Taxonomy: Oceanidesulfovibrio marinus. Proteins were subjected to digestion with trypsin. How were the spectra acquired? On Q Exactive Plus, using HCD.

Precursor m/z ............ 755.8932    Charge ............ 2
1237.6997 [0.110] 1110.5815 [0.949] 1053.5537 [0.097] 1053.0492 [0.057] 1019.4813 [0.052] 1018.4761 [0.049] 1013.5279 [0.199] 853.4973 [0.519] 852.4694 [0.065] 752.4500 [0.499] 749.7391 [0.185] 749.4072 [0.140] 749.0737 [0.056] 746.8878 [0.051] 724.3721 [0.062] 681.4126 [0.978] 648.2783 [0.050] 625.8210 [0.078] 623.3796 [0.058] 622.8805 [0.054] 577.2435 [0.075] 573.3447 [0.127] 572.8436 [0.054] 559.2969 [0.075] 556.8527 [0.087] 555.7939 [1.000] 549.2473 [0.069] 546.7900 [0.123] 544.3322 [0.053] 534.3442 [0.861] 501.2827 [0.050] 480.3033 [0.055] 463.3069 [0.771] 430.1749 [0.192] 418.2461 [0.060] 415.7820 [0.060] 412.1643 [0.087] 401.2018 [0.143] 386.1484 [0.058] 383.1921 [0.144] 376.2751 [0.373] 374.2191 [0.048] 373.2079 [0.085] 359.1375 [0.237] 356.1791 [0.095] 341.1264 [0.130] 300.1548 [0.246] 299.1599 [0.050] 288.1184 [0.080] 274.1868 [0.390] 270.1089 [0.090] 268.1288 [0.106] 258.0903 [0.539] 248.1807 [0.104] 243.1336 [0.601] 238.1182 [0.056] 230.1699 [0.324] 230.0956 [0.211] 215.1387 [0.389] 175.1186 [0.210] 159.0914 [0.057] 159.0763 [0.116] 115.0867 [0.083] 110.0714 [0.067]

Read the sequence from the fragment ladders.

The precursor ion at m/z 755.8932 carries charge 2+, so its neutral mass is 1509.772 Da.

y series from the C-terminal end, starting value H2O + H+ (19.018):
y1 376.2751: +357.2573 = K(+229.16)
y2 463.3069: +87.0318 = S
y3 534.3442: +71.0373 = A
y4 681.4126: +147.0684 = F
y5 752.4500: +71.0374 = A
y6 853.4973: +101.0473 = T
y7 1013.5279: +160.0306 = C(+57.02)
y8 1110.5815: +97.0536 = P
From the last y ion up to MH+: 400.20 = an unresolved gap

b series, reading in from the N-terminus, initial value a proton (1.007):
b2 243.1336: +242.1263 = a gap that may be E + L/I (this step gives no order)
b3 300.1548: +57.0212 = G
b4 401.2018: +101.0470 = T

So far the sequence reads [gap 242.1263]GTPC(cam)TAFASK(tmt), with masses in place of the unread parts.

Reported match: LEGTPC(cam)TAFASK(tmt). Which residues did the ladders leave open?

The gap of 242.1263 is LE, calculated 242.127.
Whole peptide: calculated 1509.770 Da, measured 1509.772.

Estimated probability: 99%
Interpreted peaks:
y8^2+	555.7939
y4	681.4126
y8	1110.5815
y3	534.3442
y2	463.3069
b2	243.1336
int(PC(cam))	258.0903
y6	853.4973
y5	752.4500
a2	215.1387
y1	376.2751
cleaved tag	230.1699
b3	300.1548
int(TPC(cam))	359.1375
int(PC(cam)-28)	230.0956
y7	1013.5279
int(PC(cam)TA)	430.1749
b4-18	383.1921
b4	401.2018
int(TPC(cam)-18)	341.1264
y8-18^2+	546.7900
int(GT)	159.0763
int(EGT-18)	270.1089
a4	373.2079
int(EGT)	288.1184
y10-18^2+	625.8210
int(PC(cam)TAF)	577.2435
y6-18^2+	418.2461
prec-18^2+	746.8878
int(PC(cam)TAFA)	648.2783